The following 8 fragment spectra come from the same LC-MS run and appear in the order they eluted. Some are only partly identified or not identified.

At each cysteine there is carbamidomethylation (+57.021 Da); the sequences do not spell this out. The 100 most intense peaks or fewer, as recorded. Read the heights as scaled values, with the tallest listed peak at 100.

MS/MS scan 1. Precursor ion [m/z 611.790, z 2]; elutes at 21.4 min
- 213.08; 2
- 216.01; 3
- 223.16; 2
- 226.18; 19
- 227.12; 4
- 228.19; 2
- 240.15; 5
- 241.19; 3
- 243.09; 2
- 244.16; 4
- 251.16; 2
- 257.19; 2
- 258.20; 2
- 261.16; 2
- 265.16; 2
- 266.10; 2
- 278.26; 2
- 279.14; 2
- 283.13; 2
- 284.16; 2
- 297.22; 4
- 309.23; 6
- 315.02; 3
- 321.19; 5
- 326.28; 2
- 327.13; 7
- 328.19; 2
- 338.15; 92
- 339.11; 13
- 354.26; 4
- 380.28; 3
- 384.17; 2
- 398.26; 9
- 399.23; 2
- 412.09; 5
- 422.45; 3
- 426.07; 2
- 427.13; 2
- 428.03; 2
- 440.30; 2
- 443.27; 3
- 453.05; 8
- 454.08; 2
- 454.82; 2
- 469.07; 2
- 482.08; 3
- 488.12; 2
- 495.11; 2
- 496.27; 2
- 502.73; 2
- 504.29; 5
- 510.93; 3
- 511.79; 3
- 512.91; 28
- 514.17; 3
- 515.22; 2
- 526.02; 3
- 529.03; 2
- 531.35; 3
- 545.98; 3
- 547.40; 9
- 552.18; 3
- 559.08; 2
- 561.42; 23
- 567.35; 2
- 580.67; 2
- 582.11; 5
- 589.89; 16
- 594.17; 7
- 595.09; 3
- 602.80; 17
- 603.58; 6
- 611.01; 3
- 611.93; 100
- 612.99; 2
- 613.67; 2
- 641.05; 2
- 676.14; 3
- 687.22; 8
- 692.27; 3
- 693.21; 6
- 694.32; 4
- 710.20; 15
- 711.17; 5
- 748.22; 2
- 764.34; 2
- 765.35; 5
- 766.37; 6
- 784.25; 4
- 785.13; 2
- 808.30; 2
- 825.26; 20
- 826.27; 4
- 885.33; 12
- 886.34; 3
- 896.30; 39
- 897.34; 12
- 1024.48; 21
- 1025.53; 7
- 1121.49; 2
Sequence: TPKADQEDYR, probability 0.99
Mods: none
Monoisotopic mass: 1221.5626 Da
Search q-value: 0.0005
Termini: one end was not made by the enzyme
Annotated peaks: b3 (327.13), y2 (338.15), b4 (398.26), b4 M+1 (399.23), y3 (453.05), y3 M+1 (454.08), b5-H2O (495.11), b5-NH3 (496.27), y8(2+) (512.91), y9(2+) (561.42), y4 (582.11), precursor-H2O(2+) (602.80), y5-H2O (692.27), y5-NH3 (693.21), y5 (710.20), y5 M+1 (711.17), y6 (825.26), y6 M+1 (826.27), b8 (885.33), b8 M+1 (886.34), y7 (896.30), y7 M+1 (897.34), y8 (1024.48), y8 M+1 (1025.53), y9 (1121.49)

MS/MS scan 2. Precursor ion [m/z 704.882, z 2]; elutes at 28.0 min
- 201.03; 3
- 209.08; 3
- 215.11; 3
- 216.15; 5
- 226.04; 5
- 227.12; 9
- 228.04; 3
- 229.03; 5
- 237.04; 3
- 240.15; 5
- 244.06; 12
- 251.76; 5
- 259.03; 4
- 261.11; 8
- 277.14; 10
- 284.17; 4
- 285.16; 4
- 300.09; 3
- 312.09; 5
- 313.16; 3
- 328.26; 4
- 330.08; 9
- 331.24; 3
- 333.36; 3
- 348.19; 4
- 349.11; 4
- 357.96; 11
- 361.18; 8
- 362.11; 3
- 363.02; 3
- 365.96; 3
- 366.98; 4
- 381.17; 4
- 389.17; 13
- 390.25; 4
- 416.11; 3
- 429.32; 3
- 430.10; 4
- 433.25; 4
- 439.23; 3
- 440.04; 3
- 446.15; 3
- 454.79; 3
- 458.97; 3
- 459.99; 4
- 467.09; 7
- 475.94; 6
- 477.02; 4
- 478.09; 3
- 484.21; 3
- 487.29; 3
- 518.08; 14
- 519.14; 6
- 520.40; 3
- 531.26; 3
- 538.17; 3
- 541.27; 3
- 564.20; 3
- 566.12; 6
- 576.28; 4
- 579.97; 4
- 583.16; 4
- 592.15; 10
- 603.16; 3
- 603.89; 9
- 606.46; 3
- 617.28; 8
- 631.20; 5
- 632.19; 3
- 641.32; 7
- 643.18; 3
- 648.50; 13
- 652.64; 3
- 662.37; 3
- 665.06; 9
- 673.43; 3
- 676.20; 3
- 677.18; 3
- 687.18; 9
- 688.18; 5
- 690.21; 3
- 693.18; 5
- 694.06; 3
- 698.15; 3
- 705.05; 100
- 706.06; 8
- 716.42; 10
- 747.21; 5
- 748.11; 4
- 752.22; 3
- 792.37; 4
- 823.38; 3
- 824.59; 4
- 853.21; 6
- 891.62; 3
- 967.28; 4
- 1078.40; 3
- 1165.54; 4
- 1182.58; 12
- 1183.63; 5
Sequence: IITNNHVVEGANK, probability 0.99
Mods: none
Monoisotopic mass: 1407.7470 Da
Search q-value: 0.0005
Termini: one end was not made by the enzyme
Annotated peaks: b2-H2O (209.08), b2 (227.12), y2 (261.11), b3 (328.26), y4 (389.17), y4 M+1 (390.25), y9(2+) (484.21), y5 (518.08), y5 M+1 (519.14), b5-H2O (538.17), y10(2+) (541.27), y6 (617.28), y12(2+) (648.50), y7 (716.42), b7 (792.37), y11-NH3 (1165.54), y11 (1182.58), y11 M+1 (1183.63)

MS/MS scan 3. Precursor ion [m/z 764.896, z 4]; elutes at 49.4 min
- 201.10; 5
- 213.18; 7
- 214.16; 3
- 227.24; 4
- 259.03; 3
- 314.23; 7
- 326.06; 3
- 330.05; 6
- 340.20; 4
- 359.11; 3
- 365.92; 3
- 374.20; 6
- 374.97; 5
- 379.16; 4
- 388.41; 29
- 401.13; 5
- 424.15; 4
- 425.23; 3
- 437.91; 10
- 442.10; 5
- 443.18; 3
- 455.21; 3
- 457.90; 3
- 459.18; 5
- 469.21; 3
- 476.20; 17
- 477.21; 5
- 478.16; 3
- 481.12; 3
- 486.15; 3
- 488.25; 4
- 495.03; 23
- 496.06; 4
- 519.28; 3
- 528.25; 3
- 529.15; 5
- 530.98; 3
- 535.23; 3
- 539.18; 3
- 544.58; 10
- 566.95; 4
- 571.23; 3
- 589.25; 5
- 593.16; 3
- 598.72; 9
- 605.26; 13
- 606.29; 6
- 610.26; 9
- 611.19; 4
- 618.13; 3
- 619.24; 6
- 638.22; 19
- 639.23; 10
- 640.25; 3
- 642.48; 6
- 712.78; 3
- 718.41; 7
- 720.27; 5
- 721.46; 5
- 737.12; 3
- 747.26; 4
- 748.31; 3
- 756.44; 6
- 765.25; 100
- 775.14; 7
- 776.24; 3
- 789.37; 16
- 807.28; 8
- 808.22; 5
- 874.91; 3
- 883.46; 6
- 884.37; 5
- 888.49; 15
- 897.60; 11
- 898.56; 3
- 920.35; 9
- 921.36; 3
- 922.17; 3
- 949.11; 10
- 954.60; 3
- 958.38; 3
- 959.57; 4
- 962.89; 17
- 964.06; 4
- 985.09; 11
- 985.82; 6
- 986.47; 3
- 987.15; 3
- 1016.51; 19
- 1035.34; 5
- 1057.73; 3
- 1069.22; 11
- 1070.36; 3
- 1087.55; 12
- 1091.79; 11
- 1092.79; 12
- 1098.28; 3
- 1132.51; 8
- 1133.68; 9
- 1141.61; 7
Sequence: RPMGPVHVN(deam)VPLREPLMPDLSDEPFGR, probability 0.80 or RPMGPVHVNVPLREPLMPDLSDEPFGR picked at isotope +1, probability 0.05
Annotated peaks (best match): y3 (379.16), b7(2+) (388.41), b4-H2O (424.15), b8(2+) (437.91), b4 (442.10), y4-NH3 (459.18), y4 (476.20), y4 M+1 (477.21), b5 (539.18), b16(3+) (598.72), y5 (605.26), y5 M+1 (606.29), b6 (638.22), b6 M+1 (639.23), y6 (720.27), y7 (807.28), y7 M+1 (808.22), b16-H2O(2+) (888.49), b16(2+) (897.60), y8 (920.35), y8 M+1 (921.36), b17(2+) (962.89), y17(2+) (985.09), y9 (1035.34), b19(2+) (1069.22), y19(2+) (1091.79), y10 (1132.51), y20(2+) (1141.61)

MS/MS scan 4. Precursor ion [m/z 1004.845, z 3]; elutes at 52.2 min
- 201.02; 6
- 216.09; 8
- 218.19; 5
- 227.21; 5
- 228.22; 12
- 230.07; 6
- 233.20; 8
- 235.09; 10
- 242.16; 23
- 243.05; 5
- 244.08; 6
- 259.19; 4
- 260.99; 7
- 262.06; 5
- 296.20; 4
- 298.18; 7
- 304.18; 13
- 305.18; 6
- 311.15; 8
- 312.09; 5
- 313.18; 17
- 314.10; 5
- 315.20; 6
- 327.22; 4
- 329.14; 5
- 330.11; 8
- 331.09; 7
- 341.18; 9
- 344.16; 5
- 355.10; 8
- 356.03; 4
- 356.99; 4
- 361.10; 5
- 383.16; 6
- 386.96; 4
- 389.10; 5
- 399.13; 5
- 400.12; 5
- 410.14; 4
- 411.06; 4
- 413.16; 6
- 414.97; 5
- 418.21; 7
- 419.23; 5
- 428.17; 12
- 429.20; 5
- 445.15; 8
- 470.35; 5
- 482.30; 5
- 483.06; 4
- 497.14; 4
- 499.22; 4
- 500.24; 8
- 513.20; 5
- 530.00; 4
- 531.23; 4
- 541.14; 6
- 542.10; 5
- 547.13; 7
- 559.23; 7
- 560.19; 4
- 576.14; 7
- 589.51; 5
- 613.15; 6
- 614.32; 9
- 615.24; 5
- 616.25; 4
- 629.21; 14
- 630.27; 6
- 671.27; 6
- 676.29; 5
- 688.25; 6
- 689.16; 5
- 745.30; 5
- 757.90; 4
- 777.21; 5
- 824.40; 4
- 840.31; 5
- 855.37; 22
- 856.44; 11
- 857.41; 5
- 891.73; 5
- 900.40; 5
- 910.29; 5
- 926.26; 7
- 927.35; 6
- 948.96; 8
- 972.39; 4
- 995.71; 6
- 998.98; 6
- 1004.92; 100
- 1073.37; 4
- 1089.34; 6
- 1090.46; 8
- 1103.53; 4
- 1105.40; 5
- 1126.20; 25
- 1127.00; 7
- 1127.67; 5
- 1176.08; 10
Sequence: IAGVSSFGAGGVNAHILIEEYAPEPVEER picked at isotope +1, probability 0.75
Annotated peaks: b3 (242.16), y2 (304.18), b4 (341.18), b5 (428.17), b5 M+1 (429.20), y5 (629.21), y5 M+1 (630.27), y7 (855.37), y7 M+1 (856.44), y8 (926.26), y9 (1089.34), b23(2+) (1127.67), y22(2+) (1176.08)

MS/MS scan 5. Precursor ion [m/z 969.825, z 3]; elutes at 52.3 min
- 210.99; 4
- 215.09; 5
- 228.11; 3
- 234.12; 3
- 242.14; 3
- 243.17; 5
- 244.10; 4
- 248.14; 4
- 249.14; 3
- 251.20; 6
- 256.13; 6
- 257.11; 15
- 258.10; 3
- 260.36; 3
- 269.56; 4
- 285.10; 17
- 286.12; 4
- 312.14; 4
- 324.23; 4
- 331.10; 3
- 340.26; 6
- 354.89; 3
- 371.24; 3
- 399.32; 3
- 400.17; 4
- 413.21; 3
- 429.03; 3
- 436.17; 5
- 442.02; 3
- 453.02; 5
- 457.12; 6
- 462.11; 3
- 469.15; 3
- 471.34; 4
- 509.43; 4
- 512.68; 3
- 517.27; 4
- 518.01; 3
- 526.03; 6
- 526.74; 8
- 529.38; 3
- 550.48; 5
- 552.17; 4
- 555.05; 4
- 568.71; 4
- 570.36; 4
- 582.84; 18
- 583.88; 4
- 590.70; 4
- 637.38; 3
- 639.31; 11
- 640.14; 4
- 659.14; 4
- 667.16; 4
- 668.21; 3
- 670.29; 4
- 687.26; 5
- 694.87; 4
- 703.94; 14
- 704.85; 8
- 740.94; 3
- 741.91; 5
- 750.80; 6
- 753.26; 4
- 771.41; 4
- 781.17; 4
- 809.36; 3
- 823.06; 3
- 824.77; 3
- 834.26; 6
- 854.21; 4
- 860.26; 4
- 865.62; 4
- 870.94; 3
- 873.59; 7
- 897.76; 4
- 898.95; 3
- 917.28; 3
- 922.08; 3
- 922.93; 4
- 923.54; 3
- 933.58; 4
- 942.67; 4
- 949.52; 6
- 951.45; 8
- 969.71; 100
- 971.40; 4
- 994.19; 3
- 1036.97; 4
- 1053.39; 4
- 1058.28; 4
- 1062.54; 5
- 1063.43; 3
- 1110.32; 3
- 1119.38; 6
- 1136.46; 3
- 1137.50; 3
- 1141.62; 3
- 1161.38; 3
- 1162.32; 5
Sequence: HFGDSDRVHLIEPLEVIDFHNFAAK picked at isotope +1, probability 0.99
Mods: none
Monoisotopic mass: 2905.4511 Da
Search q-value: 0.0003
Annotated peaks: a2 (257.11), b2 (285.10), y4 (436.17), b4 (457.12), b9(2+) (526.74), b10(2+) or b15(3+) (582.84), b11(2+) (639.31), b6 (659.14), y6-NH3 (670.29), y6 (687.26), b12(2+) (703.94), y13(2+) (750.80), y7 (834.26), b15(2+) (873.59), b16(2+) (922.93), y8 (949.52), b18(2+) (1036.97), y9 (1062.54), y9 M+1 (1063.43)

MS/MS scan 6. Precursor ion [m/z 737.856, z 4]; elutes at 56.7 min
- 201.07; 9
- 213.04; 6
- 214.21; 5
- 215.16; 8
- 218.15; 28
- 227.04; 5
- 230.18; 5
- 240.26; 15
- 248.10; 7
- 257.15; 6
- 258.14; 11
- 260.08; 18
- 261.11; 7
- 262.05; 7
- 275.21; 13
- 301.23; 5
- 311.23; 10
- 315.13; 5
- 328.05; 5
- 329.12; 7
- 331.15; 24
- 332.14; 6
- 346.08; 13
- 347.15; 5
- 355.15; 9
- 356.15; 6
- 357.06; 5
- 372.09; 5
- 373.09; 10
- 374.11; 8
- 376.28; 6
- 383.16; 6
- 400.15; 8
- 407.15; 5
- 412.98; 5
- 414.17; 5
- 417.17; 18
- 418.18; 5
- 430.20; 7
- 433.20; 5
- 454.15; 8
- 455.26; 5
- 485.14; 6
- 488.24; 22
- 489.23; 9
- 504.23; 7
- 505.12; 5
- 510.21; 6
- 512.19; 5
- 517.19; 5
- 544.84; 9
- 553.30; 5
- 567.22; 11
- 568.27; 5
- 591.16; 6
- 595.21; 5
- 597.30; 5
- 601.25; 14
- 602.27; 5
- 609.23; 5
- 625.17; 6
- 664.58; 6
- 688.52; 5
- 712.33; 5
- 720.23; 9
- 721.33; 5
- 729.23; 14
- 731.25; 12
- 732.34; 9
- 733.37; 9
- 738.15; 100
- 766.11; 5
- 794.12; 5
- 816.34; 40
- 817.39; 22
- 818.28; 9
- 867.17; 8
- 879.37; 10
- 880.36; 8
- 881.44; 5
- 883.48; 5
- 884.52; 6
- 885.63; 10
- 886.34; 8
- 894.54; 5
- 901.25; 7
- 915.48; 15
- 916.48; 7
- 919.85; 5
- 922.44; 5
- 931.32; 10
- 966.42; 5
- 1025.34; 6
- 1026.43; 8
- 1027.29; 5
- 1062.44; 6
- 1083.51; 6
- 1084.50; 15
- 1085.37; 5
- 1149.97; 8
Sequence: SCGGCKPLVEEILQHTLGSDFDASAQK picked at isotope +1, probability 0.98
Mods: only the fixed ones
Monoisotopic mass: 2946.3852 Da
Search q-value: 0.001
Annotated peaks: b2 (248.10), y2 (275.21), y3 (346.08), y4 (433.20), y5 (504.23), b10(2+) (544.84), b7-H2O (729.23)

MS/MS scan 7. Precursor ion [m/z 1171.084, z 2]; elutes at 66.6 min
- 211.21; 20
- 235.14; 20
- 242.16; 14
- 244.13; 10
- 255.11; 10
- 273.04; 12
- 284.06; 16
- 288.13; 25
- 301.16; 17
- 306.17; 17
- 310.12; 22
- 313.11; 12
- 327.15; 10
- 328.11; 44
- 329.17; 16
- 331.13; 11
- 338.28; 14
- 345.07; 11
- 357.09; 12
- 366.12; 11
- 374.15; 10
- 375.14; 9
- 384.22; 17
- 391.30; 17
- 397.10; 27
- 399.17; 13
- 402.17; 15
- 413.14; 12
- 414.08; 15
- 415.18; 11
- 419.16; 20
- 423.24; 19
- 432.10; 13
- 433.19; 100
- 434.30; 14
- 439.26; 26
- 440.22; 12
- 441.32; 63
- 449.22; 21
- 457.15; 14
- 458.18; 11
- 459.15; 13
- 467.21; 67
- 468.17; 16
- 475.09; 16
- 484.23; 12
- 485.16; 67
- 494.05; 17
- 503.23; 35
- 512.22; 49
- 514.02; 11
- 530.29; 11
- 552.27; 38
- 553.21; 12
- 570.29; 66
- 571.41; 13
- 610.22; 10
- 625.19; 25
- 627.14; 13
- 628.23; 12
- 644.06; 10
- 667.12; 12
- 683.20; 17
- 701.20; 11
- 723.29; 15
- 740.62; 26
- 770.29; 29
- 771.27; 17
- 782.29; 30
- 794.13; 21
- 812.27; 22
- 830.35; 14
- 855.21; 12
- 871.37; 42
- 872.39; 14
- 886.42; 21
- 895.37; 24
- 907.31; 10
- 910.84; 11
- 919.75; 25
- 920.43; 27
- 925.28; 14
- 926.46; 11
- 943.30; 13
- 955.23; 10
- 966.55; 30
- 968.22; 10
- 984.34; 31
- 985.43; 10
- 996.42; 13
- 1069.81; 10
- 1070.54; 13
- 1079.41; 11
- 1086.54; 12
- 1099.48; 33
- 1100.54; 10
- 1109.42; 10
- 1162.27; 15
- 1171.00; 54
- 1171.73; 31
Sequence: TTGN(deam)GAPTELAIDDITSLHPLGF, probability 0.95
Mods: deamidation on N4
Monoisotopic mass: 2340.1485 Da
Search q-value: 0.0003
Annotated peaks: b3-H2O (242.16), b4-H2O (357.09), b5-H2O (414.08), b5 (432.10), y4 (433.19), y4 M+1 (434.30), a6 (475.09), b6-H2O (485.16), b6 (503.23), y5-H2O (552.27), y5-H2O M+1 (553.21), y5 (570.29), y5 M+1 (571.41), y6 or b8-H2O (683.20), b8 (701.20), y7 (770.29), y7 M+1 (771.27), b9-H2O (812.27), b9 (830.35), y8 (871.37), y8 M+1 (872.39), b10-H2O (925.28), b10 (943.30), y9 (984.34), y9 M+1 (985.43), b11-H2O (996.42), y10 (1099.48), y10 M+1 (1100.54), b12-H2O (1109.42), precursor-H2O(2+) (1162.27)

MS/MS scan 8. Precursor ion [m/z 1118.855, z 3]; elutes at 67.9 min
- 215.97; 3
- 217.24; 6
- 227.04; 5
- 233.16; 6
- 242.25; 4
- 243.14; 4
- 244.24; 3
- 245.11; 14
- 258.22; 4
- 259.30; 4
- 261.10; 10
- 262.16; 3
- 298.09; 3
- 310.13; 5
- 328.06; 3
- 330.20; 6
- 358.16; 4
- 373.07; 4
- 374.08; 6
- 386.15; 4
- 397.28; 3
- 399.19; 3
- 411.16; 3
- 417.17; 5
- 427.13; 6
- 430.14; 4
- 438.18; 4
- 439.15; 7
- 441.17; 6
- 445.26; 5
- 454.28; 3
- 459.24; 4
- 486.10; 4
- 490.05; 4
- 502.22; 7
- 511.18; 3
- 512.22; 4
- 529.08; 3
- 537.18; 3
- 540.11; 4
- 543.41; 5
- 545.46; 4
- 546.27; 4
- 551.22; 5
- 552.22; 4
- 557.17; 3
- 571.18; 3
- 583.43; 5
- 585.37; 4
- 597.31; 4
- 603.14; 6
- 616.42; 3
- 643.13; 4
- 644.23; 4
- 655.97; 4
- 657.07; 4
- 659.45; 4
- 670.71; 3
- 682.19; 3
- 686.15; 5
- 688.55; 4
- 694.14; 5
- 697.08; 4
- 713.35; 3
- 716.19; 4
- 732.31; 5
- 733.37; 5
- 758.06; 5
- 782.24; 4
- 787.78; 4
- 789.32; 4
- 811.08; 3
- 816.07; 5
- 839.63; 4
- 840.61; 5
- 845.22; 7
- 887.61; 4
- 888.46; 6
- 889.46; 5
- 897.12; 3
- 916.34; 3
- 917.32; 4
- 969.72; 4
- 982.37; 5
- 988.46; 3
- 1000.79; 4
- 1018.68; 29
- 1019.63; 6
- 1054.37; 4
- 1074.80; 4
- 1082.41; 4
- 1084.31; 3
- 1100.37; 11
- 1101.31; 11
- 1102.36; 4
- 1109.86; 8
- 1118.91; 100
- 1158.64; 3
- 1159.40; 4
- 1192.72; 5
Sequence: LLSDWEGDWQSVYPYLQ(deam)DGTLDEVFSYK, probability 0.60 or LLSDWEGDWQSVYPYLQDGTLDEVFSYK picked at isotope +1, probability 0.25 or LLSDWEGDWQ(deam)SVYPYLQDGTLDEVFSYK, probability 0.05
Annotated peaks (best match): b2 (227.04), y2 (310.13), y3 (397.28), b4-H2O (411.16), y5 (643.13), y15(2+) (888.46), b8 (916.34), y10 (1158.64)

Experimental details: Sample origin: Bacillus subtilis subsp. subtilis NCIB 3610 = ATCC 6051 = DSM 10. The sample: strain: NCIB 3610; material: pellicle biofilm cells; time: 32 h. Peptides were produced with trypsin as the protease. MS2 fragmentation method: HCD. Fragments were measured at unit resolution, so match them within 0.5 m/z.